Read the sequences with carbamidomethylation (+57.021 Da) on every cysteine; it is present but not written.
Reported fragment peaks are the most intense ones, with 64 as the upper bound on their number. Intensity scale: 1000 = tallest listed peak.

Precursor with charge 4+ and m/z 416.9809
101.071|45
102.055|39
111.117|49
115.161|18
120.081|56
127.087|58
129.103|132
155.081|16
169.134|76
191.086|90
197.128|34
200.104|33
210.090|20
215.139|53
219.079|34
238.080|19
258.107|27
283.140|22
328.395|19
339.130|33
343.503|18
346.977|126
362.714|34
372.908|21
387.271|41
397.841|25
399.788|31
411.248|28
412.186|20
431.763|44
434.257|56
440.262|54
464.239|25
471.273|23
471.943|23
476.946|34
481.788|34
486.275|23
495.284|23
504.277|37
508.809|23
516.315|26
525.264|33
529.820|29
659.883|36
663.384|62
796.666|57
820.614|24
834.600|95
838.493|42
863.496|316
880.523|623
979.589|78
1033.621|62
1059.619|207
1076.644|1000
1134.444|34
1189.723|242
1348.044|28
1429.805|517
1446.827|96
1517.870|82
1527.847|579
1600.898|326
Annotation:
1076.644 → y10
880.523 → y8
1429.805 → y13-NH3
863.496 → y8-NH3
1189.723 → y11
1059.619 → y10-NH3
1446.827 → y13
191.086 → a2
1517.870 → y14
979.589 → y9
169.134 → int(PV-CO)
440.262 → y12(3+)
101.071 → imm(Q)
102.055 → imm(E)
659.883 → y12(2+)
197.128 → int(PV)
219.079 → b2
481.788 → y9-NH3(2+)
525.264 → b5-CH4SO
200.104 → int(AQ)
258.107 → int(QE)
283.140 → b3-CH4SO
155.081 → b2-CH4SO
Match: M[Oxidation]AQELPVPGRARAPR (0.99)
Modified residues: oxidation on M1 | Molecular formula: C70H121N25O20S | Calculated monoisotopic mass: 1663.8940 Da | Precursor mass error: +0.3 ppm | Intensity explained: 60% | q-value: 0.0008 | Taxon: Mus musculus | Stretches of unproven order: P8-R15

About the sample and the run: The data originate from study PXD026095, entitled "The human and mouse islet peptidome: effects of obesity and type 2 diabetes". Species listed for the study: Homo sapiens and Mus musculus. Measurement was carried out with no protease digestion. The instrument in this experiment was Q Exactive.